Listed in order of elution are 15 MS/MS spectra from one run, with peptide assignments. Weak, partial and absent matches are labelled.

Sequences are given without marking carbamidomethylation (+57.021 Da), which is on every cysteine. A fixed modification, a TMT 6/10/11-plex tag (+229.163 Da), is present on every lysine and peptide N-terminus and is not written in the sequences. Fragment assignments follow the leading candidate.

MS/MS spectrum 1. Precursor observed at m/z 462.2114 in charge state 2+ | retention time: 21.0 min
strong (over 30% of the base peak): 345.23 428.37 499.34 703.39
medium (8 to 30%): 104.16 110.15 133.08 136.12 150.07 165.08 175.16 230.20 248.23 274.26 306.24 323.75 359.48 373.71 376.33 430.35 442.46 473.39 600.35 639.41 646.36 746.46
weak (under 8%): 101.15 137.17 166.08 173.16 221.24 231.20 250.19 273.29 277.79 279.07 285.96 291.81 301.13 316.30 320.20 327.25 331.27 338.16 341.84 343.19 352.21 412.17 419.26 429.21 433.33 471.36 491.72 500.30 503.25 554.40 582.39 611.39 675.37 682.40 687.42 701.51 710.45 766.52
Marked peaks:
150.07  y1 +M
221.24  y2 +A
345.23  b1 +D
499.34  b3 +PG
646.36  b4 +M(+15.99)
703.39  b5 +G
133.08  y1-17
471.36  a3
675.37  a5
746.46  a6
104.16  M immonium
500.30  b3 13C
Sequence: DPGM(+15.99)GAM
How sure: near certain, 99%
Modified residues: oxidation on M4; Calculated mass: 922.4091 Da; Bond coverage: 5 of 6; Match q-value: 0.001; Source protein: 60 kDa heat shock protein, mitochondrial (HSPD1, P10809); Order not fixed by the main ion series: P2-G3

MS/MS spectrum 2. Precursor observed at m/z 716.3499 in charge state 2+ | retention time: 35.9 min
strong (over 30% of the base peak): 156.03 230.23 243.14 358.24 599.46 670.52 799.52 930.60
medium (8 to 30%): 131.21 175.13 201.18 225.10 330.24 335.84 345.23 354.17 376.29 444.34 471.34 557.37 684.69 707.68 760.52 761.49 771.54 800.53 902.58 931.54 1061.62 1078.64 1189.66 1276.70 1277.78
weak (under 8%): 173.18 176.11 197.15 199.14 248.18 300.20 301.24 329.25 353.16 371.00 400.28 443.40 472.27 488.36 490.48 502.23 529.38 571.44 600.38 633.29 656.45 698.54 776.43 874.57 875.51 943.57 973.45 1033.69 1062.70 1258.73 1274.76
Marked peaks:
156.03  y1 +H
243.14  y2 +S
502.23  y4 +MQ
633.29  y5 +M
358.24  b1 +Q
471.34  b2 +L
599.46  b3 +Q
670.52  b4 +A
799.52  b5 +E
930.60  b6 +M
1061.62  b7 +M
1189.66  b8 +Q
1276.70  b9 +S
225.10  y2-18
353.16  y3-18
354.17  y3-17
943.57  y8-18
1258.73  b9-18
330.24  a1
443.40  a2
571.44  a3
771.54  a5
902.58  a6
1033.69  a7
707.68  p-18(2+)
472.27  b2 13C
600.38  b3 13C
800.53  b5 13C
931.54  b6 13C
1062.70  b7 13C
Sequence: QLQAEMMQSH
How sure: near certain, 99%
Modified residues: only the fixed ones; Calculated mass: 1430.6849 Da; Bond coverage: 9 of 9; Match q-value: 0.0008; Source protein: von Willebrand factor A domain-containing protein 8 (VWA8, A3KMH1); Order not fixed by the main ion series: none

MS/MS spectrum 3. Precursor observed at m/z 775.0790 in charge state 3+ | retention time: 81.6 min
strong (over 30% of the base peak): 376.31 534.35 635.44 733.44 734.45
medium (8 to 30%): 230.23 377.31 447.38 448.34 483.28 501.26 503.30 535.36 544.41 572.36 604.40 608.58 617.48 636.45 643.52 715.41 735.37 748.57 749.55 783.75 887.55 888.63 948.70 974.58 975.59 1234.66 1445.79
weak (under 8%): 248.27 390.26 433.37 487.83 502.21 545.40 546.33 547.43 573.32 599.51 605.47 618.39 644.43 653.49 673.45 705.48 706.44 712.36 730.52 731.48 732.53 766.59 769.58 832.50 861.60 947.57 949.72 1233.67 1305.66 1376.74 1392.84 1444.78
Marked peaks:
376.31  y1 +K
447.38  y2 +A
534.35  y3 +S
635.44  y4 +T
748.57  y5 +L
861.60  y6 +L
948.70  y7 +S
390.26  b1 +C
503.30  b2 +L
604.40  b3 +T
733.44  b4 +E
887.55  b6 +PG
974.58  b7 +S
1233.67  b10 +GSD
730.52  y5-18
731.48  y5-17
715.41  b4-18
608.58  b10-18(2+)
1444.78  b13-18
705.48  a4
617.48  b10(2+) or y4-18
377.31  y1 13C
448.34  y2 13C
535.36  y3 13C
605.47  b3 13C
636.45  y4 13C
734.45  b4 13C
749.55  y5 13C
949.72  y7 13C
975.59  b7 13C
1445.79  b13-18 13C
Sequence: CLTEPGSGSDAASLLTSAK
How sure: near certain, 99%
Modified residues: only the fixed ones; Calculated mass: 2322.2143 Da; Bond coverage: 14 of 18; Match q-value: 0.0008; Source protein: Isobutyryl-CoA dehydrogenase, mitochondrial (ACAD8, Q9UKU7); Order not fixed by the main ion series: P5-G6, G8-D10

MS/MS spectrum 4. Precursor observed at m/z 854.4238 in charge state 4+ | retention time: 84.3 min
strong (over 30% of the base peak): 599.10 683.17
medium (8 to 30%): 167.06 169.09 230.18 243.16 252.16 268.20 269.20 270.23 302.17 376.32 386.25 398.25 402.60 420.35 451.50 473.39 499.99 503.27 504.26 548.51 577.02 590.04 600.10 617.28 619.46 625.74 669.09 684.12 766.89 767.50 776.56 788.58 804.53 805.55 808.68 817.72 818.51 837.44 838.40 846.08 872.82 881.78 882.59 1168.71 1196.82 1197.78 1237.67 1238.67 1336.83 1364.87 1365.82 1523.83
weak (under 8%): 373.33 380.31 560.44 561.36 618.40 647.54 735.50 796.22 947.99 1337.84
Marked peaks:
243.16  y2 +SH
503.27  y4 +PY
252.16  y4(2+)
617.28  y5 +N
837.44  y7 +GY
1237.67  y11
619.46  y11(2+)
386.25  b1 +R
804.53  b5
451.50  b6(2+) +P
499.99  b7(2+) +P
548.51  b8(2+) +P
1196.82  b9 +T
599.10  b9(2+)
647.54  b10(2+) +P
1364.87  b11 +A
683.17  b11(2+)
817.72  b14(2+) +PAT
881.78  b15(2+) +Q
776.56  a5
1168.71  a9
1336.83  a11
504.26  y4 13C
805.55  b5 13C
838.40  y7 13C
1197.78  b9 13C
1238.67  y11 13C
1365.82  b11 13C
Sequence: RPSYAPPPTPAPATQMPSTPGFVGYNPYSH
How sure: near certain, 99%
Modified residues: only the fixed ones; Calculated mass: 3413.6706 Da; Bond coverage: 15 of 29; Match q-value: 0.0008; Source protein: SWI/SNF-related matrix-associated actin-dependent regulator of chromatin subfamily E member 1 (SMARCE1, Q969G3); Order not fixed by the main ion series: P2-A5, P12-T14, M16-T19, P20-V23, G24-Y25, P27-Y28, S29-H30

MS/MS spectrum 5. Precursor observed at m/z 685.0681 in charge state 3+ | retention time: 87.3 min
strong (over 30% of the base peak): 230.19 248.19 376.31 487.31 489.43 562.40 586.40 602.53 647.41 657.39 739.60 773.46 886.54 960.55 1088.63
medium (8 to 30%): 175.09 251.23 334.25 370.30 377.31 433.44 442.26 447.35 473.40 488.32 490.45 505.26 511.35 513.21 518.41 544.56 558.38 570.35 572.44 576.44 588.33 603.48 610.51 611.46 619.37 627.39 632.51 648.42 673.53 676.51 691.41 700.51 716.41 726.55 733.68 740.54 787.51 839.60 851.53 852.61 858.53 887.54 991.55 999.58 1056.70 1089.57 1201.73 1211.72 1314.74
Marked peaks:
376.31  y1 +K
489.43  y2 +I
602.53  y3 +L
739.60  y4 +H
370.30  y4(2+)
576.44  b3 +SVC
647.41  b4 +A
960.55  b7 +PSE
1088.63  b8 +Q
1201.73  b9 +L
1314.74  b10 +L
839.60  b13(2+) +HLI
558.38  b3-18
726.55  b11(2+) or b5-18
377.31  y1 13C
490.45  y2 13C
603.48  y3 13C
648.42  b4 13C
740.54  y4 13C
1089.57  b8 13C
Sequence: SVCAPSEQLLHLIK
How sure: near certain, 99%
Modified residues: only the fixed ones; Calculated mass: 2052.1807 Da; Bond coverage: 9 of 13; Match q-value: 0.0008; Source protein: Cleavage stimulation factor subunit 1 (CSTF1, Q05048); Order not fixed by the main ion series: S1-C3, P5-E7

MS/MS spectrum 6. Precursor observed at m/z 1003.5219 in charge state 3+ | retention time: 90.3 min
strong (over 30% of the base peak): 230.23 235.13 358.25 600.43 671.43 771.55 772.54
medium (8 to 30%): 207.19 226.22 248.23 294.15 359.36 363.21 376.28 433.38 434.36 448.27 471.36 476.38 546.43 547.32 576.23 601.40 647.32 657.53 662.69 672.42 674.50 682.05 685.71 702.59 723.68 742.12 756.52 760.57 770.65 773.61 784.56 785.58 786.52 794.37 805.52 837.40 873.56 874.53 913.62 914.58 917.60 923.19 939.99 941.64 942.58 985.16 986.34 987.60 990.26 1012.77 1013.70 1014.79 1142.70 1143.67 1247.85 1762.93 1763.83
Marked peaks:
376.28  y1 +K
433.38  y2 +G
546.43  y3 +L
674.50  y4 +Q
771.55  y5 +P
941.64  y7 +GL
1012.77  y8 +A
742.12  y18(3+)
358.25  b1 +Q
471.36  b2 +L
600.43  b3 +E
671.43  b4 +A
784.56  b5 +L
913.62  b6 +E
1142.70  b8 +ND
702.59  b10(2+) +NF
657.53  y4-17
756.52  a5
672.42  b4 13C
Sequence: QLEALENDNFQDDPHAGLPQLGK as its M+1 isotope
How sure: likely, 65%

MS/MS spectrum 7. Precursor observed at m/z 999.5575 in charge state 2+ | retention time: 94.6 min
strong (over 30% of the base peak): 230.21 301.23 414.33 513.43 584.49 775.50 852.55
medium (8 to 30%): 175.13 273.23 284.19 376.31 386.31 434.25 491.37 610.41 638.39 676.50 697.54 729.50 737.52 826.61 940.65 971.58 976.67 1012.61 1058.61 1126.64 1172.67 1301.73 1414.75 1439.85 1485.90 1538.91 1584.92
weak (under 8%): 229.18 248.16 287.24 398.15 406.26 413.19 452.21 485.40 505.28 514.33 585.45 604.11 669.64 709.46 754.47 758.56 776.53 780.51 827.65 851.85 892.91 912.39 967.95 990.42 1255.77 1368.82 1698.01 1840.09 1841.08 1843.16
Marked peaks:
175.13  y1 +R
676.50  y6
775.50  y7 +V
1058.61  y10 +PAD
1172.67  y11 +N
1301.73  y12 +E
1414.75  y13 +I
1485.90  y14 +A
1584.92  y15 +V
1698.01  y16 +I
301.23  b1 +A
414.33  b2 +I
513.43  b3 +V
584.49  b4 +A
697.54  b5 +I
826.61  b6 +E
940.65  b7 +N
758.56  y7-17
386.31  a2
485.40  a3
669.64  a5
273.23  a1 or y2-17
514.33  b3 13C
585.45  b4 13C
776.53  y7 13C
827.65  b6 13C
Sequence: AIVAIENPADVSVISS(+27.99)R
How sure: toss-up, 60%
Not ruled out: AIVAIENPADVSVIS(+27.99)SR - long shot, 15%; AIVAIENPADVS(+27.99)VISSR - long shot, 10%

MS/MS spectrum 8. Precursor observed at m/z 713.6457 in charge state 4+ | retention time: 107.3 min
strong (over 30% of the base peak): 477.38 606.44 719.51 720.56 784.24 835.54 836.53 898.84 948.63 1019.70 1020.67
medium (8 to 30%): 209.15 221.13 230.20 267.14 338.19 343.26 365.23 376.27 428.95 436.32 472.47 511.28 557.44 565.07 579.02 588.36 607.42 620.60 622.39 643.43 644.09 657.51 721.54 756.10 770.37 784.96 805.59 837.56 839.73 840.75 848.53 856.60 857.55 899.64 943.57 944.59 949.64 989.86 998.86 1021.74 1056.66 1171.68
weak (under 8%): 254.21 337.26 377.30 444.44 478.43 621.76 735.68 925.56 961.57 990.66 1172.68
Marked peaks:
376.27  y1 +K
477.38  y2 +T
606.44  y3 +E
719.51  y4 +I
856.60  y5 +H
428.95  y5(2+)
943.57  y6 +S
472.47  y6(2+)
1056.66  y7 +L
1171.68  y8 +D
657.51  y10(2+) +AA
735.68  y12(2+) +GV
784.24  y13(2+) +P
848.53  y14(2+) +T(+27.99)
343.26  b1 +L
444.44  b2 +T
557.44  b3 +L
835.54  b5 +YD
948.63  b6 +I
1019.70  b7 +A
579.02  b8(2+) +H
643.43  b9(2+) +T(+27.99)
805.59  b13(2+)
898.84  b15(2+) +AD
998.86  b17(2+) +LS
925.56  y6-18
377.30  y1 13C
478.43  y2 13C
607.42  y3 13C
836.53  b5 13C
857.55  y5 13C
944.59  y6 13C
949.64  b6 13C
1020.67  b7 13C
1172.68  y8 13C
Sequence: LTLYDIAHT(+27.99)PGVAADLSHIETK
How sure: very likely, 90%
Modified residues: formylation on T9; Calculated mass: 2850.5533 Da; Bond coverage: 19 of 21; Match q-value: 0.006; Source protein: Malate dehydrogenase, mitochondrial (MDH2, P40926); Order not fixed by the main ion series: Y4-D5, G11-V12

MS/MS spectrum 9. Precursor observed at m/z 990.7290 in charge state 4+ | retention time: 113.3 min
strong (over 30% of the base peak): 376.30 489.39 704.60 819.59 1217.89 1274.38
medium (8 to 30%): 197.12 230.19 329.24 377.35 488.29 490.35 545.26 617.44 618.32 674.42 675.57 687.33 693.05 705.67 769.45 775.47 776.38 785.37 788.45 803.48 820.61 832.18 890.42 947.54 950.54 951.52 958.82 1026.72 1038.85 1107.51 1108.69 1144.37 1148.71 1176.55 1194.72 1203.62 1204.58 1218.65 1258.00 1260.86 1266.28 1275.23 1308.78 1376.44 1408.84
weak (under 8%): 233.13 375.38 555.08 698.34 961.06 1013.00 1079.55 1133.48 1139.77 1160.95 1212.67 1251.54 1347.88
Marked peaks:
376.30  y1 +K
489.39  y2 +I
617.44  y3 +Q
704.60  y4 +S
819.59  y5 +D
950.54  y6 +M
555.08  y8(2+) +GT
329.24  b1 +V
545.26  b3 +TD
674.42  b4 +E
803.48  b5 +T(+27.99)
890.42  b6 +S
947.54  b7 +G
1107.51  b8 +C
1026.72  b16(2+)
1217.89  b20(2+)
1274.38  b21(2+) +I
1347.88  b22(2+) +F
1376.44  b23(2+) +G
698.34  y11-18(2+)
785.37  b5-18
1176.55  b9-18
775.47  a5
1079.55  a8
377.35  y1 13C
490.35  y2 13C
675.57  b4 13C
705.67  y4 13C
820.61  y5 13C
951.52  y6 13C
Sequence: VTDET(+27.99)SGCSLTCAQFHPDGLIFGTGTMDSQIK
How sure: toss-up, 45%
Not ruled out: VTDETS(+27.99)GCSLTCAQFHPDGLIFGTGTMDSQIK - toss-up, 40%
Source protein: Pre-mRNA-processing factor 19 (PRPF19, Q9UMS4)

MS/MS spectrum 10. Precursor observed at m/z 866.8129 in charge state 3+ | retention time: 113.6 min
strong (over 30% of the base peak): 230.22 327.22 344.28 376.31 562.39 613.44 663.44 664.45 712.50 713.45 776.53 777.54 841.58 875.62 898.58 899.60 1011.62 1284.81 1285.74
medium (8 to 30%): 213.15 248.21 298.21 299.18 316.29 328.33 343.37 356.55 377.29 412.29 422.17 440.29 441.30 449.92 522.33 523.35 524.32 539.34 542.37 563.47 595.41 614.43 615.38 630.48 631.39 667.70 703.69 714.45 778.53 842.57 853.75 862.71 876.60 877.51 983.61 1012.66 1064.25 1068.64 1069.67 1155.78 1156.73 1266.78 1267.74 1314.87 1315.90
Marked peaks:
376.31  y1 +K
562.39  y2 +W
663.44  y3 +T
776.53  y4 +I
875.62  y5 +V
1314.87  y9
344.28  b1 +N
542.37  b3 +PT
613.44  b4 +A
712.50  b5 +V
841.58  b6 +E
898.58  b7 +G
449.92  b7(2+)
1011.62  b8 +L
1068.64  b9 +G
1155.78  b10 +S
1284.81  b11 +E
862.71  b15(2+)
595.41  b4-18
316.29  a1
983.61  a8
377.29  y1 13C
563.47  y2 13C
664.45  y3 13C
777.54  y4 13C
842.57  b6 13C
876.60  y5 13C
899.60  b7 13C
1012.66  b8 13C
1069.67  b9 13C
1285.74  b11 13C
Sequence: NPTAVEGLGSEPDNLVITWK
How sure: near certain, 99%
Modified residues: only the fixed ones; Calculated mass: 2597.4107 Da; Bond coverage: 15 of 19; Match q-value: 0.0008; Source protein: Neuronal cell adhesion molecule (NRCAM, Q92823); Order not fixed by the main ion series: P2-T3, P12-L15

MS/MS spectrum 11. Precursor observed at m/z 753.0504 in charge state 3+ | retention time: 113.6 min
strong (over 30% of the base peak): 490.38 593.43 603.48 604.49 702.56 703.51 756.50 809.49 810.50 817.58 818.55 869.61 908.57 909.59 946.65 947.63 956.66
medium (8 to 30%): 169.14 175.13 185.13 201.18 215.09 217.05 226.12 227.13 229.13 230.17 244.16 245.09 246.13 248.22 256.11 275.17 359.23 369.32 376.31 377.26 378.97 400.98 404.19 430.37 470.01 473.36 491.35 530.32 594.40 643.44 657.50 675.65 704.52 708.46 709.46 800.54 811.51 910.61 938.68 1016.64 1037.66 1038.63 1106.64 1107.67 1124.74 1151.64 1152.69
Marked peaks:
175.13  y1 +R
359.23  y3 +IA
430.37  y4 +A
593.43  y5 +Y
708.46  y6 +D
809.49  y7 +T
908.57  y8 +V
1037.66  y9 +E
1151.64  y10 +N
490.38  b2 +FI
603.48  b3 +L
702.56  b4 +V
817.58  b5 +D
946.65  b6 +E
1106.64  b7 +C
675.65  b9(2+) +NE
491.35  b2 13C
594.40  y5 13C
604.49  b3 13C
703.51  b4 13C
709.46  y6 13C
810.50  y7 13C
818.55  b5 13C
947.63  b6 13C
1038.63  y9 13C
1152.69  y10 13C
Sequence: FILVDECNEVTDYAIAR
How sure: near certain, 99%
Modified residues: only the fixed ones; Calculated mass: 2256.1299 Da; Bond coverage: 14 of 16; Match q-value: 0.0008; Source protein: DNA replication licensing factor MCM6 (MCM6, Q14566); Order not fixed by the main ion series: F1-I2, I15-A16

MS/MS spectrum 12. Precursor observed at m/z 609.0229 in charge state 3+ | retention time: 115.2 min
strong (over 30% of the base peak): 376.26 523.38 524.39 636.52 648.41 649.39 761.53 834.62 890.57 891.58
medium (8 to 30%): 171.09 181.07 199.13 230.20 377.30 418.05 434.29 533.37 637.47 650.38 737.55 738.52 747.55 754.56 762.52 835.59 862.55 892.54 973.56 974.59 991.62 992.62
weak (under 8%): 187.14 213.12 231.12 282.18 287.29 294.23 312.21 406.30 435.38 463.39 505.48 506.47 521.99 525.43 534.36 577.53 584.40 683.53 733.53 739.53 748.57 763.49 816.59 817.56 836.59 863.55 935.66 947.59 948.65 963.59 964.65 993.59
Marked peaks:
376.26  y1 +K
523.38  y2 +F
636.52  y3 +L
737.55  y4 +T
834.62  y5 +P
418.05  y5(2+)
935.66  y6 +T
287.29  b1 +G
434.29  b2 +F
533.37  b3 +V
648.41  b4 +D
761.53  b5 +I
890.57  b6 +E
991.62  b7 +T
816.59  y5-18
973.56  b7-18
406.30  a2
733.53  a5
377.30  y1 13C
435.38  b2 13C
524.39  y2 13C
534.36  b3 13C
637.47  y3 13C
649.39  b4 13C
738.52  y4 13C
762.52  b5 13C
Sequence: GFVDIETPTLFK
How sure: near certain, 99%
Modified residues: only the fixed ones; Calculated mass: 1824.0439 Da; Bond coverage: 11 of 11; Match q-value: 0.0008; Source protein: Aspartate--tRNA ligase, mitochondrial (DARS2, Q6PI48); Order not fixed by the main ion series: none

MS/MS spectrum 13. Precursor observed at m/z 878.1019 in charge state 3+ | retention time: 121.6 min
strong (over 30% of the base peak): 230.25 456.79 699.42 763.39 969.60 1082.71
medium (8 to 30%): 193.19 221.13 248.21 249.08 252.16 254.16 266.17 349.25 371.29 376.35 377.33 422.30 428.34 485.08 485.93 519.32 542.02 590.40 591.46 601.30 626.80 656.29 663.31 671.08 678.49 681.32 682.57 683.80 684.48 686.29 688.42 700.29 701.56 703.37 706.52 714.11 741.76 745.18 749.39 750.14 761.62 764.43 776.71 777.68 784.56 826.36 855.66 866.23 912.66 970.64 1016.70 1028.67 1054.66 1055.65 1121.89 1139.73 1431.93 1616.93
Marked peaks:
763.39  y8
1016.70  y11 +PGV
377.33  b1 +F
684.48  b4 +PPL
855.66  b7 +GGG
912.66  b8 +G
456.79  b8(2+)
969.60  b9 +G
1082.71  b10 +I
542.02  b10(2+)
1139.73  b11 +G
1431.93  b13 +YE
1616.93  b15 +AN
349.25  a1
1054.66  a10
764.43  y8 13C
970.64  b9 13C
Sequence: FPPLGGGGGIGYEANPGVPPATM(+15.99)SGS
How sure: very likely, 90%
Modified residues: oxidation on M23; Calculated mass: 2631.2842 Da; Bond coverage: 10 of 25; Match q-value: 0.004; Source protein: Splicing factor, proline- and glutamine-rich (SFPQ, P23246); Order not fixed by the main ion series: P2-L4, Y12-E13, A14-N15, P16-V18, P19-S26

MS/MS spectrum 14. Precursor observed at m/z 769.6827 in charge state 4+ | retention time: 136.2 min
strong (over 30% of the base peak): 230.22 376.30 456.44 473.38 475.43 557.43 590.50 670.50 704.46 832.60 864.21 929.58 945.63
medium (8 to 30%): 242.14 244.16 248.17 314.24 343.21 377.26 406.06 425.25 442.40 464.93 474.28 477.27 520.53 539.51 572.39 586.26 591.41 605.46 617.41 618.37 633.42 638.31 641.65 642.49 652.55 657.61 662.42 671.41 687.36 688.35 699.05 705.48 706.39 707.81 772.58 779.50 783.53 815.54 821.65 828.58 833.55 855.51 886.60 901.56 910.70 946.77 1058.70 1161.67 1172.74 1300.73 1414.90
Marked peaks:
376.30  y1 +K
475.43  y2 +V
590.50  y3 +S(+27.99)
704.46  y4 +N
832.60  y5 +Q
945.63  y6 +L
473.38  y6(2+)
1058.70  y7 +L
343.21  b1 +I
456.44  b2 +I
557.43  b3 +T
670.50  b4 +I
828.58  b6 +TG
929.58  b7 +T
1172.74  b9 +QD
1300.73  b10 +Q
707.81  b11(2+) +I
864.21  b14(2+) +QNA
572.39  y3-18
815.54  y5-17
539.51  b3-18
652.55  b4-18
642.49  a4
377.26  y1 13C
591.41  y3 13C
671.41  b4 13C
705.48  y4 13C
833.55  y5 13C
946.77  y6 13C
Sequence: IITITGTQDQIQNAQYLLQNS(+27.99)VK
How sure: very likely, 90%
Modified residues: formylation on S21; Calculated mass: 3074.7018 Da; Bond coverage: 17 of 22; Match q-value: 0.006; Source protein: Heterogeneous nuclear ribonucleoprotein K (HNRNPK, P61978); Order not fixed by the main ion series: T5-G6, Q8-D9, Q12-A14, Q15-Y16

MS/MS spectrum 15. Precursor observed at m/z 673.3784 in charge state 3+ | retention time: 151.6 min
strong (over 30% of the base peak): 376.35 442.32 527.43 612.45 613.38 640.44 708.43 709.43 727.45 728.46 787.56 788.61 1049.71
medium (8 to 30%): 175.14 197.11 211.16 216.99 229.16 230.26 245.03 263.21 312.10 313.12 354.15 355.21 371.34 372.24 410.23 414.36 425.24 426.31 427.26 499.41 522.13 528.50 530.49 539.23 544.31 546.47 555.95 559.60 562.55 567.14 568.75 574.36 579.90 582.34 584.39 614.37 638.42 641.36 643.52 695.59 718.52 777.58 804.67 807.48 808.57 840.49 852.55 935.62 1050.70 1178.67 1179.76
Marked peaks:
175.14  y1 +R
371.34  y3 +PV
442.32  y4 +A
612.45  y6 +GL
727.45  y7 +D
840.49  y8 +I
414.36  b2 +PS
527.43  b3 +I
640.44  b4 +I
787.56  b5 +F
1049.71  b7 +FD
1178.67  b8 +E
499.41  a3
528.50  b3 13C
641.36  b4 13C
728.46  y7 13C
1050.70  b7 13C
1179.76  b8 13C
Sequence: PSIIFFDEIDGLAPVR
How sure: near certain, 99%
Modified residues: only the fixed ones; Calculated mass: 2017.1087 Da; Bond coverage: 11 of 15; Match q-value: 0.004; Order not fixed by the main ion series: P1-S2, F6-D7, G11-L12, P14-V15

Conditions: The biological material was derived from Homo sapiens. Digestion of the proteins employed trypsin. The instrument was Orbitrap Fusion, and the fragmentation method was HCD. MS2 resolution: low (0.5 m/z tolerance).